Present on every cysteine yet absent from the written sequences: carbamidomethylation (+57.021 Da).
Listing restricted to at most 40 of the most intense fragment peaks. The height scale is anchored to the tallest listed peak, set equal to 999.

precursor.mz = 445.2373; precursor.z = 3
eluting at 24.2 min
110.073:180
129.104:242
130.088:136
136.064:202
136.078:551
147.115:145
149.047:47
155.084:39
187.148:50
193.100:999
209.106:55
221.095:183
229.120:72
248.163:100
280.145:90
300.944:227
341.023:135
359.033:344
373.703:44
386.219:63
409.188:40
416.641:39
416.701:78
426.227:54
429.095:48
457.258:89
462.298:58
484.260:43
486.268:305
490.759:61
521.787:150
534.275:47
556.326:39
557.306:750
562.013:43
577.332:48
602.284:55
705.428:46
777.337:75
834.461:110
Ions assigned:
- y1 +K, 147.115
- y2 +T, 248.163
- y4 +TL, 462.298
- y5 +D, 577.332
- y6 +K, 705.428
- y7 +E, 834.461
- y8^2 +H, 486.268
- y9^2 +A, 521.787
- y10^2 +A, 557.306
- y11^3 +Y, 426.227
- b2 +GY, 221.095
- y1-H2O, 129.104
- y1-NH3, 130.088
- a2, 193.100
- internal-AH, 209.106
- internal-AAH, 280.145
- internal-AAHE, 409.188
- Imm-H, 110.073
- Imm-Y, 136.078
Suggested sequence: GYAAHEKDTLTK 0.99
Modified residues: none; Monoisotopic mass: 1332.6674 Da; Source protein: LemA family protein (RAK27_03005, A0AAW9JZN5); Location: 58-69; Taxon: Carnobacterium maltaromaticum

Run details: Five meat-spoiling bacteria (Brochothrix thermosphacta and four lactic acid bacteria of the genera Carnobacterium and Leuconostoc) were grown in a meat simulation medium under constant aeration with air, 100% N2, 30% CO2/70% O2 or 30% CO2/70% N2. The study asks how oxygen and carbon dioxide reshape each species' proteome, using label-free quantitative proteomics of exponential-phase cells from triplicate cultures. The sample: material: bacterial cells; medium: meat simulation medium; time: exponential growth phase. Digest: trypsin. The fragmentation method was HCD, and the measurements were made on Q Exactive HF-X.